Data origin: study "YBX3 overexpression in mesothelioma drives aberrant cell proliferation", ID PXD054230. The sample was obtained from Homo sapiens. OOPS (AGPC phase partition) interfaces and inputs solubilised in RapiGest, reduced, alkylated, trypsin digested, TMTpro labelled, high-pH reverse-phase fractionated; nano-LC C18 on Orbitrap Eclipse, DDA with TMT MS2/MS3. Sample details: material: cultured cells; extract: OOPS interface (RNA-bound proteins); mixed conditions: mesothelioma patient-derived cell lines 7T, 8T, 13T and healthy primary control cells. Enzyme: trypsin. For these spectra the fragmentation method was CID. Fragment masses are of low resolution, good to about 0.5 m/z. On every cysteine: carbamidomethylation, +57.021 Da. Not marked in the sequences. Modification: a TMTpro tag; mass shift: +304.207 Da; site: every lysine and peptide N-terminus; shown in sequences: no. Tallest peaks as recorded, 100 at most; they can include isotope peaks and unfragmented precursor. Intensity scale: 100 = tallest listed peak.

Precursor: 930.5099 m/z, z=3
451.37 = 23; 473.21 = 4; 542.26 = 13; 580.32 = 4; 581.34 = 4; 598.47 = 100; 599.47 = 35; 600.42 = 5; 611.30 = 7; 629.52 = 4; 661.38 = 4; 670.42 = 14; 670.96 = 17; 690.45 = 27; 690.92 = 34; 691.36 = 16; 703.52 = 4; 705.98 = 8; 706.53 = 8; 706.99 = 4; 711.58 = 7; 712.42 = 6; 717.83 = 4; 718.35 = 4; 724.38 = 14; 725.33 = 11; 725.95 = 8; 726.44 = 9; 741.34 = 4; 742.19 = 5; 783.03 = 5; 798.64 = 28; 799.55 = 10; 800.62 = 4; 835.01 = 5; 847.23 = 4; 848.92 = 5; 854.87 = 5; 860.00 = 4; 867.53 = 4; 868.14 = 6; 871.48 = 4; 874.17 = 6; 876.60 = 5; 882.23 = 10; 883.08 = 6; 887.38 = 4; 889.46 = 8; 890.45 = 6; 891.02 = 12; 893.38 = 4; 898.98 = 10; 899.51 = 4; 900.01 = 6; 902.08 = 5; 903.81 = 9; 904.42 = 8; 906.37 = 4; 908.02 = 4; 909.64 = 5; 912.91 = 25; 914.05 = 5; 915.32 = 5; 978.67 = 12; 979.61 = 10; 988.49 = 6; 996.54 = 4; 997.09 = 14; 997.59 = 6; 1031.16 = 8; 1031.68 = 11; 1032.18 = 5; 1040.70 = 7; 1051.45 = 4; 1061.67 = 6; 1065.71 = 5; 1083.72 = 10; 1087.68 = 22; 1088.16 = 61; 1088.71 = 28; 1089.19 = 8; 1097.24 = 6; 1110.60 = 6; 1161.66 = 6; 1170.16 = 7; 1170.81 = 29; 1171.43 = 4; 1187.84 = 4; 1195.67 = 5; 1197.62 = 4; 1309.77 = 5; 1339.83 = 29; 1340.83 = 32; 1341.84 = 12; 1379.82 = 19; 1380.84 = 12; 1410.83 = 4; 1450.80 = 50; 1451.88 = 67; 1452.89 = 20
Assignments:
mz,ion
451.37,y1
598.47,y2
711.58,y3
1040.70,y6
1339.83,y9
670.42,y9 2+
1410.83,y10
705.98,y10 2+
978.67,b6
1065.71,b7
1379.82,b10
690.45,b10 2+
1450.80,b11
725.95,b11 2+
996.54,b16 2+
1170.16,b19 2+
909.64,y5-H2O
1087.68,b18-H2O 2+
798.64,y4 or y12 2+
599.47,y2 isotope
1380.84,b10 isotope
Rank 1: LYIGNLSENAAPSDLESIFK
P(correct): 99%
Calculated mass: 2788.5144 Da
Error: -2.3 ppm
Intensity explained: 36%
Bond coverage: 9 of 19
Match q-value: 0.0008